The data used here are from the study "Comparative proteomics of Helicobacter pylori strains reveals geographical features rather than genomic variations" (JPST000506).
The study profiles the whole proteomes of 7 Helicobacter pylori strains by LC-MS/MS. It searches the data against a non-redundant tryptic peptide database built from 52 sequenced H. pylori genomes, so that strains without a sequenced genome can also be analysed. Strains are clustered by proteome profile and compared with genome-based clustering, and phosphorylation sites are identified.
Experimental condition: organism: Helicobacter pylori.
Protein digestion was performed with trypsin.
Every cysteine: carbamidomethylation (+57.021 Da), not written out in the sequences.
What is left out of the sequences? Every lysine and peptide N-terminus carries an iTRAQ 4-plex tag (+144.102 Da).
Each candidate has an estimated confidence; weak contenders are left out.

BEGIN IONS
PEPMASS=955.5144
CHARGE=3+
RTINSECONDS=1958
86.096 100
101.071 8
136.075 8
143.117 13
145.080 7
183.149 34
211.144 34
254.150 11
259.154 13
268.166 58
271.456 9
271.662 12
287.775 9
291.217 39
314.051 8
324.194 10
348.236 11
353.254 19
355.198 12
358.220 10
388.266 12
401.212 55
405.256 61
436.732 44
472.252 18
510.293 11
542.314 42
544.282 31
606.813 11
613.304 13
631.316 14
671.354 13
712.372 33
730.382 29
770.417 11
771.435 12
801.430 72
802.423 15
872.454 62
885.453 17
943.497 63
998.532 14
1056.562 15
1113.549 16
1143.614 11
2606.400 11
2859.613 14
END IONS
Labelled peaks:
| m/z | ion |
|---|---|
| 291.22 | y1 +K |
| 348.24 | y2 +G |
| 405.26 | y3 +G |
| 542.31 | y4 +H |
| 271.66 | y4^2 |
| 671.35 | y5 +E |
| 770.42 | y6 +V |
| 885.45 | y7 +D |
| 998.53 | y8 +I |
| 1113.55 | y9 +D |
| 606.81 | y10^2 +V |
| 2606.40 | y25 |
| 259.15 | b1 +N |
| 358.22 | b2 +V |
| 544.28 | b4 +GE |
| 631.32 | b5 +S |
| 730.38 | b6 +V |
| 801.43 | b7 +A |
| 872.45 | b8 +A |
| 943.50 | b9 +A |
| 1056.56 | b10 +L |
| 1143.61 | b11 +S |
| 613.30 | b5-18 |
| 712.37 | b6-18 |
| 183.15 | internal PL-28 |
| 211.14 | internal PL |
| 268.17 | internal PLG |
| 355.20 | internal SPLG |
| 510.29 | internal PLGIE |
| 86.10 | immonium L/I |
First choice: NVGESVAAALSPLGIEVDIDVEHGGK
Estimated confidence: 0.99
Mods: only the fixed ones
Molecular formula: C119[13C]6H206N32[15N]2O42
Precursor mass error: +1.5 ppm
Cleavages seen: 20 of 25
Measured neutral mass: 2863.521 Da
Order not shown by the fragments: G3-E4, P12-E16